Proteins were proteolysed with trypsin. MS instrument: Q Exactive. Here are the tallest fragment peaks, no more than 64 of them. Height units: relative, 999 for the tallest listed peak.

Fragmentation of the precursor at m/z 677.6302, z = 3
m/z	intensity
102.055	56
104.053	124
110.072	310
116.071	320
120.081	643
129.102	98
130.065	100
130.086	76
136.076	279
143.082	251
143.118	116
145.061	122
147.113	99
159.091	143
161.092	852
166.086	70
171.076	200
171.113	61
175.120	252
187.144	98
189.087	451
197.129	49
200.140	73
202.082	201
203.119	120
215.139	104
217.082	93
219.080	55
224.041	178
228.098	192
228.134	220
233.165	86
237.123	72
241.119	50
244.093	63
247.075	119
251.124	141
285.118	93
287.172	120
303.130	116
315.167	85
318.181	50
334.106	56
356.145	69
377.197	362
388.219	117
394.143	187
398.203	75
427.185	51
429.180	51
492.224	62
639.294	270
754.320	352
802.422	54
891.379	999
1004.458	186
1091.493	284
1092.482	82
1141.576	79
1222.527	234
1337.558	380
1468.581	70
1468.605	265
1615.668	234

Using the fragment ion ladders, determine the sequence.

Precursor m/z 677.6302 at 3+ works out to 2029.869 Da neutral mass.

Reading from the C-terminal end, the y series starts at water plus a proton (19.018):
y1 175.120: +156.102 = R
y3 377.197: +202.077 = possibly A + M, or C + V, or D + S, or T + T (order not shown)
y4 492.224: +115.027 = D
y5 639.294: +147.070 = F
y6 754.320: +115.026 = D
y7 891.379: +137.059 = H
y8 1004.458: +113.079 = L/I
y9 1091.493: +87.035 = S
y10 1222.527: +131.034 = M
y11 1337.558: +115.031 = D
y12 1468.605: +131.047 = M
y13 1615.668: +147.063 = F
Subtract the last y ion from the whole peptide (MH+): 415.21 = a gap of unknown composition

The b-ion series, read from the N-terminus, with a start of 1.007 (one proton):
b2 189.087: +188.080 = possibly G + M, or S + T (order not shown)
b 303.130: +114.043 = tentatively N, or G + G

The complement of y 1615.668 lies 113.09 from b 303.130: L/I

Reading, N- to C-terminus: {188.080}{114.043}LFMDMSLHDFD{202.077}R (unresolved stretches are given as masses). Leu and Ile weigh the same, so both are written L.

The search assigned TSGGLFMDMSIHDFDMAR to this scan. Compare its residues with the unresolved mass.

188.080 = TS (calculated 188.080)
114.043 = GG (calculated 114.043)
202.077 = MA (calculated 202.078)
Calculated mass 2029.870 Da; observed 2029.869 Da.

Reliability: 99%
Assignments: y1 175.120, y3 377.197, y4 492.224, y5 639.294, y6 754.320, y7 891.379, y8 1004.458, y9 1091.493, y10 1222.527, y11 1337.558, y12 1468.605, y13 1615.668, b2 189.087, b4 303.130, b2-18 171.076, b3-18 228.098, b4-18 285.118, b5-18 398.203, a2 161.092, int. GL-28 143.118, int. SG 145.061, int. GL 171.113, int. SGG 202.082, int. MS 219.080, int. GGL 228.134, int. MD 247.075, int. SGGL 315.167, int. GLF 318.181, int. DMS 334.106, int. FMD 394.143, imm. M 104.053, imm. H 110.072, imm. F 120.081